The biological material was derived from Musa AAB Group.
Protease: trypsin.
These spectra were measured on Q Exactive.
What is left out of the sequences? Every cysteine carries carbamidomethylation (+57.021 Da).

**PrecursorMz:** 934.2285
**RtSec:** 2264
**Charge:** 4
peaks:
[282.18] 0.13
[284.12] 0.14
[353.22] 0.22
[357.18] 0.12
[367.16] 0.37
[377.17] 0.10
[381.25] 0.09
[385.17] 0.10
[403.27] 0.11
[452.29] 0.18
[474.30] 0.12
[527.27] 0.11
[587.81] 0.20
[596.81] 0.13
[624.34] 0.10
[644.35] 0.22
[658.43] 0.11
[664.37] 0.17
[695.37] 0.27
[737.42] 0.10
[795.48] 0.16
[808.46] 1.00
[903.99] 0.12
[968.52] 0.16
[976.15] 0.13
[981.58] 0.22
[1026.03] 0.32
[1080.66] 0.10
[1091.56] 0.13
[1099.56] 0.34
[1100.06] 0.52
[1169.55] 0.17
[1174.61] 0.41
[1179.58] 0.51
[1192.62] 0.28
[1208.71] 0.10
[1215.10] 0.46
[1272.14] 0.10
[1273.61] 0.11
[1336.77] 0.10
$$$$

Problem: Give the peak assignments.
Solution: b3 = 282.18 | PEG internal = 284.12 | b4 = 353.22 | DQL internal = 357.18 | PIAV internal = 381.25 | PEGT internal = 385.17 | y4 = 403.27 | b5 = 452.29 | y5 = 474.30 | b7 = 624.34 | y7 = 658.43 | b8 = 695.37 | y8 = 795.48 | b9 = 808.46 | y17 2+ = 903.99 | y18 2+ = 968.52 | y27 3+ = 976.15 | y10 = 981.58 | y19 2+ = 1026.03 | y11 = 1080.66 | y20 2+ = 1099.56 | y20 2+ M+1 = 1100.06 | b13-H2O = 1174.61 | y21 2+ = 1179.58 | b13 = 1192.62 | y12 = 1208.71 | y22 2+ = 1215.10 | y13 = 1336.77

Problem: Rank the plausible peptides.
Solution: APIAVGDALPEGTLACFDENDQLQQVSVHALAAGKK
Match confidence: very strong

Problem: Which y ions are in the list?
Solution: y4, y5, y7, y8, y10, y11, y12, y13, y17, y18, y19, y20, y21, y22 and y27.

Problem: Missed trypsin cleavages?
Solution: 1, after K35.

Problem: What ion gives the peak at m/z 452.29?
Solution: The ion b5 accounts for m/z 452.29: the first 5 residues (APIAV), charge 1+.